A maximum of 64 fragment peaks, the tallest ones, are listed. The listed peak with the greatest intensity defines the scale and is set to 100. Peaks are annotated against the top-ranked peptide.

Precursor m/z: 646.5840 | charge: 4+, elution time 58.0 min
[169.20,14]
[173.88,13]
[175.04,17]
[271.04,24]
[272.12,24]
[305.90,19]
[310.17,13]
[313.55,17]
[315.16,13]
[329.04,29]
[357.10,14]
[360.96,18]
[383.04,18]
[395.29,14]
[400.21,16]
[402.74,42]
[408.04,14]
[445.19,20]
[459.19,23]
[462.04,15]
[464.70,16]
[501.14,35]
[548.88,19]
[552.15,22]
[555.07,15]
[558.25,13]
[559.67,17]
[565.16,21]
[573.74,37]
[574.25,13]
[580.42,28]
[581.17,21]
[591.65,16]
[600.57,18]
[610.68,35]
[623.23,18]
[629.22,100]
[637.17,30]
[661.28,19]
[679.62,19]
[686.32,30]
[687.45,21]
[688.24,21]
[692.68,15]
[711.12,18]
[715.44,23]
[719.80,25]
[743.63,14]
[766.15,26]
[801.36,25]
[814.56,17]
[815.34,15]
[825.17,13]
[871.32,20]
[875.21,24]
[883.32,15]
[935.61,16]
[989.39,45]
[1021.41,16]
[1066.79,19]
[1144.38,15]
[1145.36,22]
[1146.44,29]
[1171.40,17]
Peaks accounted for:
| m/z | ion |
|---|---|
| 175.04 | y1+ |
| 272.12 | y2+ |
| 315.16 | y6++ |
| 329.04 | y3+ |
| 383.04 | y4-NH3+ |
| 400.21 | y4+ |
| 459.19 | b4+ |
| 501.14 | y5+ |
| 573.74 | b12++ |
| 629.22 | y6+ |
| 719.80 | y14++ |
| 875.21 | b8+ |
| 989.39 | a10+ |
| 1145.36 | b12+ |
| 1171.40 | y11+ |
Likeliest peptide: SKKDTLTTAAGAPVADNQNAQTAGPR [strong, 90%]
Modifications: none; Molecular formula: C106H179N35O40; Mass error: +0.8 ppm; Matched intensity: 32%; Bond coverage: 10 of 25; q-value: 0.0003

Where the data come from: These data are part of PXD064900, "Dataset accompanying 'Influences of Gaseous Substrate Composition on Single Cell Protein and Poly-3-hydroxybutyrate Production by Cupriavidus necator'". This sample is of Cupriavidus necator H16 origin. Cupriavidus necator was grown in bioreactors on different H2:CO2 gas ratios (1:1, 3:1, 8:1) to study single cell protein and PHB production. Cell pellets were sampled on days 0, 1 and 7 for label-free proteomics to compare protein expression across gas ratios and time. The sample: strain: H16 (ATCC 17699); material: cell pellet; medium: defined minimal medium DSM 55 modified. enzyme=trypsin. The mass spectrometer was Orbitrap Fusion Lumos. Low-resolution MS/MS; allow 0.5 m/z on fragment masses.